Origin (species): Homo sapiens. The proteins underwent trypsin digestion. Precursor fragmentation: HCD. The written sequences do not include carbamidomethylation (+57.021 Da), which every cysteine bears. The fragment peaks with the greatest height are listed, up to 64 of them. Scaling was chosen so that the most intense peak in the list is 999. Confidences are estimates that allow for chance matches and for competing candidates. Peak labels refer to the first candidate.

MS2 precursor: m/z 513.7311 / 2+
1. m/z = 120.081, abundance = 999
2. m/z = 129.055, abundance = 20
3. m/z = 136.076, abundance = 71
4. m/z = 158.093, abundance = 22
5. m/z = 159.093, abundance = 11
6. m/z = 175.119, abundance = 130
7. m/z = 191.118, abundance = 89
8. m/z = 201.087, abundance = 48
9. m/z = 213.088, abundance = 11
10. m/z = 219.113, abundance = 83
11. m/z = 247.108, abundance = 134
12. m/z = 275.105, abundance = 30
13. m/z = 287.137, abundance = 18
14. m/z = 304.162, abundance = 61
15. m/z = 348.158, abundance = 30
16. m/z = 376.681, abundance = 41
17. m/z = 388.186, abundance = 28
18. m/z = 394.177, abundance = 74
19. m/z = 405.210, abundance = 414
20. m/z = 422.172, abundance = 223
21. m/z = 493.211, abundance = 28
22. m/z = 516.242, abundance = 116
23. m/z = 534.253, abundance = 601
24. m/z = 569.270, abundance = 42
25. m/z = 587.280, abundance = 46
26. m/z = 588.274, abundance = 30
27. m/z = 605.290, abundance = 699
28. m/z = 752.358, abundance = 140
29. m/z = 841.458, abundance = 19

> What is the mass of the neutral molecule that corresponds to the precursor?
M = (m/z − 1.00728) × 2 = 1025.448 Da.

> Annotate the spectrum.
175.119 (y1+), 304.162 (y2+), 405.210 (y3+), 534.253 (y4+), 605.290 (y5+), 752.358 (y6+), 376.681 (y6++), 275.105 (b2+), 422.172 (b3+), 493.211 (b4+), 158.093 (y1-NH3+), 287.137 (y2-NH3+), 388.186 (y3-NH3+), 516.242 (y4-H2O+), 587.280 (y5-H2O+), 247.108 (a2+), 394.177 (a3+), 191.118 (int(FA-CO)), 201.087 (int(AE)), 219.113 (int(FA)), 348.158 (int(FAE)), 120.081 (immonium F), 136.076 (immonium Y)

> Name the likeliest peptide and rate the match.
(pyro)-QYFAETER
Conf.: confident

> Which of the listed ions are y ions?
y1, y2, y3, y4, y5 and y6.

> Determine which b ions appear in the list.
b2, b3 and b4.

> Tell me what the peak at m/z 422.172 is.
The peak at m/z 422.172 comes from b3+, that is, the first 3 residues (QYF), charge 1+.

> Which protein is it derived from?
Gem-associated protein 8 (GEMIN8, Q9NWZ8), residues 145 to 152.